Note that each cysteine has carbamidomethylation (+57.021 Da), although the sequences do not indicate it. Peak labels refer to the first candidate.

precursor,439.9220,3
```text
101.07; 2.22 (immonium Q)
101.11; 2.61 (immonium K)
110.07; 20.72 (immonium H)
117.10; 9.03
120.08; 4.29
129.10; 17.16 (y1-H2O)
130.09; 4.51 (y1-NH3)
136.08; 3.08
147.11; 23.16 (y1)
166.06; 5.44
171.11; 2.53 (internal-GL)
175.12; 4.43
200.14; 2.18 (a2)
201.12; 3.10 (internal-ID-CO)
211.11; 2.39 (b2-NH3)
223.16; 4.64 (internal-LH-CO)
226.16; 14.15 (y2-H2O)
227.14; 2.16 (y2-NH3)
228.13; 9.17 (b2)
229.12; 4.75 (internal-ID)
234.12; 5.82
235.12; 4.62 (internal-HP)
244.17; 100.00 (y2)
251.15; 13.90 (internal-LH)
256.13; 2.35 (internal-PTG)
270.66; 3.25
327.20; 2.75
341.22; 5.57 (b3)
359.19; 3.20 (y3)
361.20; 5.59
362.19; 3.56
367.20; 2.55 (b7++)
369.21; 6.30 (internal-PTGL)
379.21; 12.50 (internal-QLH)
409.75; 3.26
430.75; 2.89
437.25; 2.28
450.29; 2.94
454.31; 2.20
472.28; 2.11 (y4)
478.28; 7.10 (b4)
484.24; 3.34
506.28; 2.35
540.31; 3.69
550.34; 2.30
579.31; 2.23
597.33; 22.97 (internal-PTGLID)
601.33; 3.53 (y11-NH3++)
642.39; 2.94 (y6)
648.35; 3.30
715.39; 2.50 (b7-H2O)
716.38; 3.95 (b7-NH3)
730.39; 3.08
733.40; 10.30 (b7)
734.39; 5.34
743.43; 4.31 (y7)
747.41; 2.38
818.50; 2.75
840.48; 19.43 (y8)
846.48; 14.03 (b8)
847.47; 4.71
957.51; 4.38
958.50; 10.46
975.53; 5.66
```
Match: VQLHPTGLIDPK (low); or VQLHPTGLLDPK (low)

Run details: Proteomic analysis of the trypanosomatid Blastocrithidia nonstop (strain p57), which uses an unusual genetic code, was carried out to confirm that in-frame stop codons are translated. there are no comparison groups. Recorded for this sample: organism: Blastocrithidia nonstop; strain: p57; material: cells; extract: tryptic peptides (FASP). Proteins were digested with trypsin. These are HCD spectra acquired on LTQ Orbitrap Elite.